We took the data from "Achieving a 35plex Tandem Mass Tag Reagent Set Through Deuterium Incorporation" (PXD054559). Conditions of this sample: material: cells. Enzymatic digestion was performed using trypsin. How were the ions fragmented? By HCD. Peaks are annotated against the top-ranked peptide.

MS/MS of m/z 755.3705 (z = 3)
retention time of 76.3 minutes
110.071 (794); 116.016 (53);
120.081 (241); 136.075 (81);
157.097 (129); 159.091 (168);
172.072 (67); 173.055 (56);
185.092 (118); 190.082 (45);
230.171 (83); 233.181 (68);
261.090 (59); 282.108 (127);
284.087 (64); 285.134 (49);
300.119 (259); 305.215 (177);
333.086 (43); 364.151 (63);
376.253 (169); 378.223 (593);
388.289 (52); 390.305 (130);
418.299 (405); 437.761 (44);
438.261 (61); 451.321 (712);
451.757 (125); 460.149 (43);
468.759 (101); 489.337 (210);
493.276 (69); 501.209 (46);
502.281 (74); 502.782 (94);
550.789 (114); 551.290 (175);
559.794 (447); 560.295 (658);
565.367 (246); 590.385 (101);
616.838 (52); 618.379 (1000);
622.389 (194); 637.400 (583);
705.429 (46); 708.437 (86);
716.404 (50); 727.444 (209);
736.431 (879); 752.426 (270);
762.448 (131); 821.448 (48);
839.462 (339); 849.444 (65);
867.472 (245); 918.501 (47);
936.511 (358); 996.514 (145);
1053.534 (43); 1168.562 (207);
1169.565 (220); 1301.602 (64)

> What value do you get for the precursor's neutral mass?
2263.090 Da, i.e. (m/z − 1.00728) × 3.

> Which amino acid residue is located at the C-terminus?
K = lysine.

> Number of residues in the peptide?
A total of 14 residues.

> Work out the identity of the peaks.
{"y(1) +K(+304.21)": 451.32, "y(2) +W": 637.40, "y(3) +D": 752.43, "y(4) +S": 839.46, "y(5) +P": 936.51, "y(5)(2+)": 468.76, "b(1) +(+304.21)-L": 418.30, "b(2) +F": 565.37, "b(3) +G": 622.39, "b(4) +N": 736.43, "b(5) +M": 867.47, "b(6) +E": 996.51, "b(7) +G": 1053.53, "b(8) +D": 1168.56, "y(4)-H2O": 821.45, "y(5)-H2O": 918.50, "a(1)": 390.31, "a(4)": 708.44, "int PS-CO": 157.10, "int GN": 172.07, "int GD": 173.06, "int PS": 185.09, "int ME": 261.09, "int PSD-H2O": 282.11, "int PSD": 300.12, "int GDC(+57.02)": 333.09, "int DC(+57.02)PS": 460.15, "Imm-F": 120.08, "Imm-W": 159.09, "tag ion": 305.22, "b(8) 13C": 1169.57}

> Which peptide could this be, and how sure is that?
(+304.21)-LFGNMEGDC(+57.02)PSDWK(+304.21)
Estimated confidence: 99%
Next best: none close

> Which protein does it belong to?
Transferrin receptor protein 1 (TFRC, P02786), residues 345 to 358.

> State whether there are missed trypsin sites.
No, none.